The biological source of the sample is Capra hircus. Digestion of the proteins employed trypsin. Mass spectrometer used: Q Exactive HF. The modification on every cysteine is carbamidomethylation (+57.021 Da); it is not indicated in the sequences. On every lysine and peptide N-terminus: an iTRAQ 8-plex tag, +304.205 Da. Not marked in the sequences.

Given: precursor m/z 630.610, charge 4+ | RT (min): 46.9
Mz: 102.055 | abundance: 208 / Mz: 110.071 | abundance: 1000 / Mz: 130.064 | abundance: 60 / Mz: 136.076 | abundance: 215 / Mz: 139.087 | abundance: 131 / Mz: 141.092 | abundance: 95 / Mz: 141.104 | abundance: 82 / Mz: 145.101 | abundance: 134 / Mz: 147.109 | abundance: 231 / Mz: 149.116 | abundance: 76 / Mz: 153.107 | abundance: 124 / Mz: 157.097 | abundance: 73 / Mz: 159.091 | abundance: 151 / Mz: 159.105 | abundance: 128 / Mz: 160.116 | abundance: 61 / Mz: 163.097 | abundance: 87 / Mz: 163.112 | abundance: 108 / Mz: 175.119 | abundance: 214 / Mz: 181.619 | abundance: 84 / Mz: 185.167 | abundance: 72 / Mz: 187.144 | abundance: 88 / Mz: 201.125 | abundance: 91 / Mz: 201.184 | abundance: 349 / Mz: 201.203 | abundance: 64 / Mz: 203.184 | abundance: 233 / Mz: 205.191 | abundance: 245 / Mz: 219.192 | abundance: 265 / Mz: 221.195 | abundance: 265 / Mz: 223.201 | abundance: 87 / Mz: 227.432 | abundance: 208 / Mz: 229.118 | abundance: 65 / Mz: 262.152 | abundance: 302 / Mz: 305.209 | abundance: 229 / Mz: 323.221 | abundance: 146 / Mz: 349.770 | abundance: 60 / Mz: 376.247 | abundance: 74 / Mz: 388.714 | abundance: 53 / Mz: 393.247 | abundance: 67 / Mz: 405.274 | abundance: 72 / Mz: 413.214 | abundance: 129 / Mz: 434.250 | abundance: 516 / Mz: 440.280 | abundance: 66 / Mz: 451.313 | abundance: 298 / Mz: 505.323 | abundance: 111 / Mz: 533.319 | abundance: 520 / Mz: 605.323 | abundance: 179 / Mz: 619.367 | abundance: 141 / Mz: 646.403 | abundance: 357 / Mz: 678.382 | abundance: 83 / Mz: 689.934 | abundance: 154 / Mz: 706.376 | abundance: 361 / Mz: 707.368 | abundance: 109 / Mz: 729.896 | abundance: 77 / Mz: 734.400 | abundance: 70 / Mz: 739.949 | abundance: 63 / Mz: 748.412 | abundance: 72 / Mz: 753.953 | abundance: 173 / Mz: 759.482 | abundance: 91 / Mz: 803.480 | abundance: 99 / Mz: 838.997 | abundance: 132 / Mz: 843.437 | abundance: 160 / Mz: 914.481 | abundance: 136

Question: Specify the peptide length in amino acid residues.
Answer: It has 17 residues.

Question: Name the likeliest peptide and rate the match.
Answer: {"EVIIAKDEVAHTLTESR": "near certain, 99%"}

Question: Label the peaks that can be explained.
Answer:
- 102.06: immonium E
- 110.07: immonium H
- 175.12: y1
- 229.12: int EV
- 262.15: y2
- 305.21: intact tag
- 413.21: y7-H2O^2+
- 434.25: b1
- 505.32: a2
- 533.32: b2
- 605.32: y5
- 619.37: int AKD
- 646.40: b3
- 706.38: y6
- 748.41: int AKDE
- 753.95: b8^2+
- 759.48: b4
- 803.48: b9^2+
- 839.00: b10^2+
- 843.44: y7
- 914.48: y8

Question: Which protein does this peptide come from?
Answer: non-specific serine/threonine protein kinase (A0A8C2RJ96), residues 182 to 198 (shared; other genes: 10).